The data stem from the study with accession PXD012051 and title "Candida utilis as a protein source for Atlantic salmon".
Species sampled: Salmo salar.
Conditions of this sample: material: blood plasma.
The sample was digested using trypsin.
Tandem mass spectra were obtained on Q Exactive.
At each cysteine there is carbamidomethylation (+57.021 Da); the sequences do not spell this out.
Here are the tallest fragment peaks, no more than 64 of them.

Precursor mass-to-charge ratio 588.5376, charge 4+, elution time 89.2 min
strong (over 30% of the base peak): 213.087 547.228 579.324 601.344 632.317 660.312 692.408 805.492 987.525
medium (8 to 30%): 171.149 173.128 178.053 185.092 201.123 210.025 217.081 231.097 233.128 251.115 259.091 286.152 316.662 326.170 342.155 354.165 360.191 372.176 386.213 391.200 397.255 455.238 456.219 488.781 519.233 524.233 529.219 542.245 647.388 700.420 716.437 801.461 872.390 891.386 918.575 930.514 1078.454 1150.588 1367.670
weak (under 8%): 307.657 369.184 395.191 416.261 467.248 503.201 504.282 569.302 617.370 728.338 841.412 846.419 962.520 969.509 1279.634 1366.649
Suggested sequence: ERTCIPDLSEYGETVGFHIK, very high
PTMs: only the fixed ones
Calculated monoisotopic mass: 2350.1263 Da
Matched intensity: 51%
Bond coverage: 13 of 19
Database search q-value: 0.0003
Measured neutral mass: 2350.121 Da
Order taken from the database: E1-R2, T3-C4, P6-D7, G16-F17, H18-K20
Fragment annotation: 201.123 (y5^3) | 286.152 (b2) | 326.170 (int(IPD)) | 342.155 (int(GFH)) | 369.184 (b3-18) | 397.255 (y3) | 455.238 (int(GFHI)) | 456.219 (y12^3) | 519.233 (a4) | 529.219 (b4-18) | 542.245 (int(PDLSE)) | 547.228 (b4) | 601.344 (y5) | 632.317 (a5) | 660.312 (b5) | 700.420 (y6) | 801.461 (y7) | 846.419 (y15^2) | 872.390 (b7) | 930.514 (y8) | 969.509 (y9-18) | 987.525 (y9) | 1150.588 (y10) | 1279.634 (y11) | 1366.649 (y12)